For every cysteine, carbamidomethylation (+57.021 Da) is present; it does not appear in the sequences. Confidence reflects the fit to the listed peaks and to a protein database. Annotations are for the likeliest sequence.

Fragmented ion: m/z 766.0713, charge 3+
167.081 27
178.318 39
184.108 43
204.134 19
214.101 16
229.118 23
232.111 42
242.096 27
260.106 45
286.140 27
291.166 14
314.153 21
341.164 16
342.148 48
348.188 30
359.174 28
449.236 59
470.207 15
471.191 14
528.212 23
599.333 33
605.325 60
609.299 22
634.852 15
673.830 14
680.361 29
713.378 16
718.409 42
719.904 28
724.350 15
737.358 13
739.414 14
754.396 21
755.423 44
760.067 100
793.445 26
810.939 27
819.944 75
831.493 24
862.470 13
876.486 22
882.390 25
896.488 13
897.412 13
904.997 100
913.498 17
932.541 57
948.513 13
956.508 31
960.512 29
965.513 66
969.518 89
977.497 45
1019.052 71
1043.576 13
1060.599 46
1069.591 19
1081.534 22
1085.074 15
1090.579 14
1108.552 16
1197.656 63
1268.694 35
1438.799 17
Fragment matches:
y2	204.13
y3	291.17
y4	348.19
y5	449.24
y7	605.33
y8	718.41
y9	831.49
y10	932.54
y11	1060.60
y12	1197.66
y12++	599.33
y13	1268.69
y13++	634.85
y15	1438.80
y15++	719.90
y16++	755.42
y17++	819.94
y18++	876.49
y19++	905.00
y20++	969.52
y21++	1019.05
b2	260.11
b3	359.17
y11-NH3	1043.58
y17-H2O++	810.94
y19-NH3++	896.49
y20-H2O++	960.51
b2-H2O	242.10
b3-H2O	341.16
b3-NH3	342.15
b4-H2O	470.21
b4-NH3	471.19
b5-NH3	528.21
b9-H2O	897.41
b11-H2O	1081.53
b13-H2O++	673.83
b14-H2O++	724.35
a2	232.11
prec-H2O+++	760.07
internal VE	229.12
internal VEG	286.14
Hits: {"QMVEGIEAGLAHQTLLGVTGSGK": "99%"}
Modifications: none | Chemical formula: C98H166N28O33S | Calculated monoisotopic mass: 2295.1893 Da | Precursor error: +1.2 ppm | Bonds covered: 18 of 22 | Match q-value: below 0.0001 | Observed mass: 2295.192 Da | Order not shown by the fragments: Q1-M2, G9-L10, G17-V18, G22-K23
Apparently also in the isolation window: KEFNKDGMDVGPQSDNVQLYITFEGVK (4+, m/z 765.38): y6 680.36, y7 793.45, y8 956.51, y9 1069.59

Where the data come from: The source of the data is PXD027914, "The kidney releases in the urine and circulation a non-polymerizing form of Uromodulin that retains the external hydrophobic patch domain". Digestion was done with trypsin. Precursors were fragmented using HCD.